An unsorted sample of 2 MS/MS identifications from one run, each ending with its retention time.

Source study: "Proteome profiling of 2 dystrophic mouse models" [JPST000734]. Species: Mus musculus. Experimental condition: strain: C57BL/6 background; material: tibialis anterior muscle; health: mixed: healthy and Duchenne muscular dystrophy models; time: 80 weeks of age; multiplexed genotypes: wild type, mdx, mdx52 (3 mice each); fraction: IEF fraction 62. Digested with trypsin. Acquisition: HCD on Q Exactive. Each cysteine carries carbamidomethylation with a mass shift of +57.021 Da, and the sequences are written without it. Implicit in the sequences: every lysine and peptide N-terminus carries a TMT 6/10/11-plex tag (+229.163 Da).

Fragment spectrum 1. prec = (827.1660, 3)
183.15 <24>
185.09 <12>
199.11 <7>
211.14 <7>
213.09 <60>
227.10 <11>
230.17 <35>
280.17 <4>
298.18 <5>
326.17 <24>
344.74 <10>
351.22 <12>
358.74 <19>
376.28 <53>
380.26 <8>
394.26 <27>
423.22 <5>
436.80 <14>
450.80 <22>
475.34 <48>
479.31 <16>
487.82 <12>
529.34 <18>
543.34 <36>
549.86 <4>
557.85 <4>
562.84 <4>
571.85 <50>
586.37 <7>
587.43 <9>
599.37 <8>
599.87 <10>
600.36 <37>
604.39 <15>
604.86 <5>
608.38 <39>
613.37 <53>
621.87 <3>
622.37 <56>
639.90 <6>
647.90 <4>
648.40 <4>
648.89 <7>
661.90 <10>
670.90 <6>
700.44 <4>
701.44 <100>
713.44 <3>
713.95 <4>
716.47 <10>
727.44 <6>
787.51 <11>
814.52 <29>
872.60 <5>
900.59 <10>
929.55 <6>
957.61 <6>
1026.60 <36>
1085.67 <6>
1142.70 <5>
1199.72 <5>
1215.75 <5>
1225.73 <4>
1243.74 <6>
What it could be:
1. KEAIGQGTPIPDLPEVK	99%
Fragment annotation:
mz,ion
183.15,PI-CO internal
185.09,PD-CO internal
199.11,TP internal
211.14,PI internal
213.09,PD internal
227.10,PE internal
230.17,intact tag
326.17,IPD internal
351.22,y4++
358.74,b2++
376.28,y1
394.26,b3++
423.22,PIPD internal
450.80,b4++
475.34,y2
479.31,b5++
543.34,b6++
562.84,b7-H2O++
571.85,b7++
586.37,y3-H2O
587.43,b1
604.39,y3
613.37,b8-H2O++
622.37,b8++
661.90,b9-H2O++
670.90,b9++
701.44,y4
716.47,b2
727.44,b10++
787.51,b3
814.52,y5
872.60,a4
900.59,b4
929.55,y6
957.61,b5
1026.60,y7
1085.67,b6
1142.70,b7
1215.75,a8
1225.73,b8-H2O
1243.74,b8
tR = 46.7 min

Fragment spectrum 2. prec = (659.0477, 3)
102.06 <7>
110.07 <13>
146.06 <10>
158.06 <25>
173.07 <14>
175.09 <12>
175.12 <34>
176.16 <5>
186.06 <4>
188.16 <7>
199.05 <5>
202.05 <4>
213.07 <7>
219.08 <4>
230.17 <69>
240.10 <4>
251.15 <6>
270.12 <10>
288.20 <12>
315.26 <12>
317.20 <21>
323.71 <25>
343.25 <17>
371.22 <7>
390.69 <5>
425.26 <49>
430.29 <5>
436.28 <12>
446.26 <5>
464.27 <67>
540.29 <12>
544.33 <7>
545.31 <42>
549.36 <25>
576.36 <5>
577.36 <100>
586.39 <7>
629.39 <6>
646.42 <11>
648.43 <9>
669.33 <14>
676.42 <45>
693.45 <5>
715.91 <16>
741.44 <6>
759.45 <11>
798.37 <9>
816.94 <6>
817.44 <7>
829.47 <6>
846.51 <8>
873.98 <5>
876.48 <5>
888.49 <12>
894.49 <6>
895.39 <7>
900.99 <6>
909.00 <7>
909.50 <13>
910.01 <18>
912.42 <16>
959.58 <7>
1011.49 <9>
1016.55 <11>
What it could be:
1. ISDLTEQIAEGGKR	99%
Fragment annotation:
mz,ion
102.06,immonium E
175.12,y1
230.17,intact tag
315.26,a1
323.71,y4++
343.25,b1
430.29,b2
544.33,y8++
545.31,b3
629.39,y4-NH3
646.42,y4
715.91,y11++
741.44,b5-H2O
759.45,b5
816.94,y13++
817.44,y13++ isotope
829.47,y6-NH3
846.51,y6
888.49,b6
959.58,y7
1016.55,b7
tR = 43.3 min